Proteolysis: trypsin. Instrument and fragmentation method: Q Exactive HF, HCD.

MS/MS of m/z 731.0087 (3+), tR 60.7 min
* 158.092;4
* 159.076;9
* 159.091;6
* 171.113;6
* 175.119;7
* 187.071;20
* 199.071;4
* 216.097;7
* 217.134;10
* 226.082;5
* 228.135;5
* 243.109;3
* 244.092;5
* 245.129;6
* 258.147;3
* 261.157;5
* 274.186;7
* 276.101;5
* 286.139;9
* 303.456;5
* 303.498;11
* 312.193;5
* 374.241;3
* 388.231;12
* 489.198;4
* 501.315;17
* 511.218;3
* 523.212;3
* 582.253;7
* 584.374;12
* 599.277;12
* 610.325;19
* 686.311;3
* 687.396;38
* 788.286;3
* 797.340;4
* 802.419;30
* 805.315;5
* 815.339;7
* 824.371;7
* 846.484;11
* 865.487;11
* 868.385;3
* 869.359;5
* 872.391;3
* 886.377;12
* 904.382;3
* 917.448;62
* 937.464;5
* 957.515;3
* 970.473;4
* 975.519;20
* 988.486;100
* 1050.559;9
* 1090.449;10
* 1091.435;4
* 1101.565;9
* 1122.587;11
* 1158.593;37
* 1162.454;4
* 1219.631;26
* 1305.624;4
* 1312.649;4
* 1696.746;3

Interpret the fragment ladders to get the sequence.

Precursor (3+) at m/z 731.0087: neutral mass 2190.004 Da.

y ions, from the C-terminus, starting at water plus a proton (19.018):
y1 175.119: +156.101 = R
y2 274.186: +99.067 = V
y3 388.231: +114.045 = N
y4 501.315: +113.084 = L/I
y5 687.396: +186.081 = W
y6 802.419: +115.023 = D
y7 917.448: +115.029 = D
y8 988.486: +71.038 = A
y9 1101.565: +113.079 = L/I
y10 1158.593: +57.028 = G
y11 1305.624: +147.031 = M(+15.99)
Whole peptide (MH+) minus the last y ion: 885.39 = a stretch of undetermined residues

The b series is read from the N-terminus and starts from a proton (1.007):
b(n) 187.071: +186.064 = a gap, perhaps W, or A + D, or E + G
b(n) 286.139: +99.068 = V
b(n) 599.277: +313.138 = a stretch of undetermined residues
b(n) 686.311: +87.034 = S
b(n) 886.377: +200.066 = a gap, perhaps A + E, or C + P
b(n) 1090.449: +204.072 = a gap, perhaps C + T, or F + G, or G + M(+15.99)

Putting the steps together: <186.064>V<313.138>S<200.066>M(+15.99)GLADDWLNVR. This is not a full sequence. Read L as L or I.

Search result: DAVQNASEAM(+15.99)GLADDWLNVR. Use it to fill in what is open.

The gap of 186.064 is DA, calculated 186.064.
The gap of 313.138 is QNA, calculated 313.139.
The gap of 200.066 is EA, calculated 200.080.
Calculated mass 2190.001 Da; observed 2190.004 Da.

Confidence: 99%
Fragment annotation: 988.486 y8 | 917.448 y7 | 687.396 y5 | 1158.593 y10 | 802.419 y6 | 187.071 b2 | 501.315 y4 | 599.277 b6 | 388.231 y3 | 886.377 b9 | 1090.449 b11 | 286.139 b3 | 159.076 a2 | 1101.565 y9 | 274.186 y2 | 582.253 b6-NH3 | 175.119 y1 | 171.113 internal AV | 159.091 immonium W | 869.359 b9-NH3 | 228.135 internal VQ | 276.101 internal AM(+15.99)G | 970.473 y8-H2O | 797.340 b8-H2O | 1305.624 y11 | 158.092 y1-NH3 | 511.218 b5-NH3 | 243.109 internal QN | 686.311 b7 | 868.385 b9-H2O | 258.147 a3
Apparently also in the isolation window: NEPFEDFPLLGGK, 2+, precursor 731.87. Ions: 244.092 b2 | 261.157 y3 | 374.241 y4 | 584.374 y6 | 975.519 y9 | 1122.587 y10 | 1219.631 y11